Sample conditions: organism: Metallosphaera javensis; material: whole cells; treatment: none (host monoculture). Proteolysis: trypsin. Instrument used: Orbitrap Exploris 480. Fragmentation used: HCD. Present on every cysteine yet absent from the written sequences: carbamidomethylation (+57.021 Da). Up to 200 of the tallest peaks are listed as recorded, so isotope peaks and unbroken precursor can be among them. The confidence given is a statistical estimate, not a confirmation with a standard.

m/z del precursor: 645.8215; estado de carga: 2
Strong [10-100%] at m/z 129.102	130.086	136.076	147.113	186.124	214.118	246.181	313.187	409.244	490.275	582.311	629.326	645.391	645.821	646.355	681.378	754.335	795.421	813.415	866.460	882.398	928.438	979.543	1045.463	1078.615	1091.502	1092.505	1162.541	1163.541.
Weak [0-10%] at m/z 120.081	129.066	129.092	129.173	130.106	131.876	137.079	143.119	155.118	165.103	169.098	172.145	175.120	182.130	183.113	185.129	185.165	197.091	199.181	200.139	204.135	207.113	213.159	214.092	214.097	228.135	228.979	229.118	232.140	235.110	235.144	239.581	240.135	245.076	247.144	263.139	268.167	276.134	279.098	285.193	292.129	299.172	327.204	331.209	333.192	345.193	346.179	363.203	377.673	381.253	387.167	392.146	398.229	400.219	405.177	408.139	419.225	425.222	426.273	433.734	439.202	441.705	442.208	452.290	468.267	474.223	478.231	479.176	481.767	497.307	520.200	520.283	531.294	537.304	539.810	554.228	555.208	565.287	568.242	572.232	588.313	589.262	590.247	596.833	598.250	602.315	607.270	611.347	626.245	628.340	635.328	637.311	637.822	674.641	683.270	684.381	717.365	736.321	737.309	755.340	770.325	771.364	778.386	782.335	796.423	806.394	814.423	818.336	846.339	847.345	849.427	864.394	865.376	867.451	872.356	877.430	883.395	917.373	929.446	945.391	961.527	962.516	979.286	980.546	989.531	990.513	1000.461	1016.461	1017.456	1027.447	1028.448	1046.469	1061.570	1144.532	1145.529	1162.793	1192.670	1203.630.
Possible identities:
#1 KAYDEFQYVK [0.99]
Chemical formula: C61H87N13O18
Peaks accounted for:
- y1-H2O, 129.102
- Y immonium, 136.076
- y8, 1091.502
- y9, 1162.541
- y1, 147.113
- p^2+, 645.821
- b7, 882.398
- y1-NH3, 130.086
- b8, 1045.463
- y7, 928.438
- y8 13C, 1092.505
- b6, 754.335
- y2, 246.181
- y9 13C, 1163.541
- y3, 409.244
- y6, 813.415
- b2, 200.139
- F immonium, 120.081
- b2-NH3, 183.113
- b5, 607.270
- b7 13C, 883.395
- p-NH3^2+, 637.311
- b2-H2O, 182.130
- b8 13C, 1046.469
- b9, 1144.532
- b4, 478.231
- b7-NH3, 865.376
- int EFQ, 405.177
- y4, 537.304
- b3, 363.203
- y7 13C, 929.446
- int DEFQ, 520.200
- b3-H2O, 345.193
- b9 13C, 1145.529
- int YDEF, 555.208
- int YDE, 408.139
- int DEF, 392.146
- y6 13C, 814.423
- y1-H2O 13C, 130.106
- b6 13C, 755.340
- b3-NH3, 346.179
- b8-H2O, 1027.447
- int AYDE, 479.176
- int EFQ-H2O, 387.167
- b7-H2O, 864.394
- a2, 172.145
- b6^2+, 377.673
- int EFQY, 568.242
- b7^2+, 441.705
- b5-H2O, 589.262
- Y immonium 13C, 137.079
- b6-NH3, 737.309
- b7^2+ 13C, 442.208
- b5-NH3, 590.247
Likely co-fragmented peptide: VNVLANVNHVGR (2+, m/z 646.36): y1 175.120, b2 214.118, y2 232.140, b3 313.187, y3 331.209, b4 426.273, y4 468.267, b5 497.307, y5 582.311, b6 611.347, y6 681.378, y7 795.421, y8 866.460, b9 961.527, y9 979.543, y10 1078.615